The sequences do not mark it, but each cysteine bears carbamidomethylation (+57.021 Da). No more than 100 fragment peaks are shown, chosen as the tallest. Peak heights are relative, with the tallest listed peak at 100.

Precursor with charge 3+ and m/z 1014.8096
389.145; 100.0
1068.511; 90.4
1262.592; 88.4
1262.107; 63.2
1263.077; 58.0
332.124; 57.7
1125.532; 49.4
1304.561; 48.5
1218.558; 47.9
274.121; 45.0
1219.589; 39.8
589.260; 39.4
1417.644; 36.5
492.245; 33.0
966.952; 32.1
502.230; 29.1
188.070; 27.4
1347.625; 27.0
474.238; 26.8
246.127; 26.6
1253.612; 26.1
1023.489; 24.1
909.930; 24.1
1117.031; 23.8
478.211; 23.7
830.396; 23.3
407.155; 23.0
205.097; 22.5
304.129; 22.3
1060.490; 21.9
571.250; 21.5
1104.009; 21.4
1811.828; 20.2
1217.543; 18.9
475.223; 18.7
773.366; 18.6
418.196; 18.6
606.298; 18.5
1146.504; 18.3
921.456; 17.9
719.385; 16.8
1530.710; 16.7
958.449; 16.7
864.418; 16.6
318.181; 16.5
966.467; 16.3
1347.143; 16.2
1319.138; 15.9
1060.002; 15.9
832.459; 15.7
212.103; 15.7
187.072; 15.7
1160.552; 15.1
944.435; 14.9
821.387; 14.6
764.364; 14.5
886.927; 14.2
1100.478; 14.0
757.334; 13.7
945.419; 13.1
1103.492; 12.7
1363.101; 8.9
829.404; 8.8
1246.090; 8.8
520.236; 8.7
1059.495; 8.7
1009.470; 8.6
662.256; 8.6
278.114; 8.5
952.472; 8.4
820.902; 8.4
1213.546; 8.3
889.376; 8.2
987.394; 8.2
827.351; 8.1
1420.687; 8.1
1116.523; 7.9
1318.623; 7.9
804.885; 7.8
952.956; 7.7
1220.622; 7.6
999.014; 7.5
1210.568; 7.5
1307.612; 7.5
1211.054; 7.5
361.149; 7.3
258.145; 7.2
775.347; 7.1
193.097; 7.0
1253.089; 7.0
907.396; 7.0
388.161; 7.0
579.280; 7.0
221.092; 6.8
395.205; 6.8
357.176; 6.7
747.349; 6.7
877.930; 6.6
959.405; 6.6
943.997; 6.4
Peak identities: b2 187.07, int(GY-CO) 193.10, y1 205.10, int(NP) 212.10, int(GY) 221.09, int(GLS) 258.15, int(SW) 274.12, int(GYG) 278.11, y2 318.18, b3-H2O 332.12, int(SWN) 388.16, b4-H2O 389.15, int(LSGH) 395.21, b4 407.16, y3 478.21, a5 492.25, b5-H2O 502.23, b5 520.24, b6-H2O 589.26, int(PNLSGH) 606.30, b7-H2O 775.35, b15-NH3 2+ 804.89, y6 829.40, b8-H2O 889.38, b8 907.40, y7 944.44, y19-H2O 2+ 1059.50, y19-NH3 2+ 1060.00, y19 2+ 1068.51, b10-H2O 1100.48, y20-H2O 2+ 1116.52, y20-NH3 2+ 1117.03, y20 2+ 1125.53, y9 1146.50, b11-H2O 1213.55, y10 1217.54, y21 2+ 1218.56, y22-H2O 2+ 1253.09, y22 2+ 1262.11, y11 1304.56, b12 1318.62, y24 2+ 1347.14, b25 2+ 1363.10, y12 1417.64, y13 1530.71, y16 1811.83
Proposed sequence: EGYGLSWNPNLSGHLLSASDDHTICLW
Probability correct: 0.99
Modifications: only the fixed ones
Formula: C135H196N36O43S
Theoretical neutral mass: 3041.3978 Da
Species: Homo sapiens
Neutral mass: 3041.407 Da
Order taken from the database: E1-G2, P9-L11, G13-H14, S19-D20, H22-I24

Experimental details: The sample originates from Homo sapiens. Conditions of this sample: material: cell lysate tryptic digest; method: 1D RP UHPLC-MS/MS, 480 min gradient. Peptide fragmentation: HCD.